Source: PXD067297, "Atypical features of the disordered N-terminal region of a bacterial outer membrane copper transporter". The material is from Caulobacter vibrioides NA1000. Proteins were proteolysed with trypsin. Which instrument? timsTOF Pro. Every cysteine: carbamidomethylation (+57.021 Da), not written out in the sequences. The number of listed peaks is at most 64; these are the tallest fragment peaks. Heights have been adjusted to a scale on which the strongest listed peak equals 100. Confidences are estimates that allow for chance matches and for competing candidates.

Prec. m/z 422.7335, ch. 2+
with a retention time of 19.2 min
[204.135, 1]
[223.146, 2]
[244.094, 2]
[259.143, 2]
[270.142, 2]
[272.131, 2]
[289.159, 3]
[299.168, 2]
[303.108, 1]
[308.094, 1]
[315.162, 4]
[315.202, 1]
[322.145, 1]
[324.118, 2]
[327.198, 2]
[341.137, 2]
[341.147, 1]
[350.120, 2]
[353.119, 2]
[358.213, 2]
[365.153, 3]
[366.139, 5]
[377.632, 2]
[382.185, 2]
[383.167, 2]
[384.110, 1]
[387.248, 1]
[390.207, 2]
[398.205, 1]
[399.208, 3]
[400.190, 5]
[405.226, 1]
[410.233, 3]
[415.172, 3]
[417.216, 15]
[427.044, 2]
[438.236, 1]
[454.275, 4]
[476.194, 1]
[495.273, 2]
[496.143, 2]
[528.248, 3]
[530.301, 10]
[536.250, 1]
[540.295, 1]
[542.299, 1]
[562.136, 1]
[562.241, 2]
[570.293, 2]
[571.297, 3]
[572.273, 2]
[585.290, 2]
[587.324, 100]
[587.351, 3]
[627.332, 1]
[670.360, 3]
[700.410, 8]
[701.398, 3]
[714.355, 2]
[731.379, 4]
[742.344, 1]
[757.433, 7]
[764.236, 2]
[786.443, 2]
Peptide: SGLGIQNR
Match confidence: 0.99
Calculated mass: 843.4563 Da; Error: -4.5 ppm; Share of listed intensity explained: 63%; From protein: Thiazole synthase (thiG, B8GWN0); Species: Caulobacter vibrioides; Neutral mass: 843.452 Da; Specificity: one end was not made by the enzyme; Order taken from the database: none
Identified fragments:
  289.159 y2
  417.216 y3
  530.301 y4
  587.324 y5
  700.410 y6
  757.433 y7
  315.162 b4
  670.360 b7
  272.131 y2-NH3
  399.208 y3-H2O
  400.190 y3-NH3
  570.293 y5-NH3
  410.233 b5-H2O
  299.168 int(GIQ)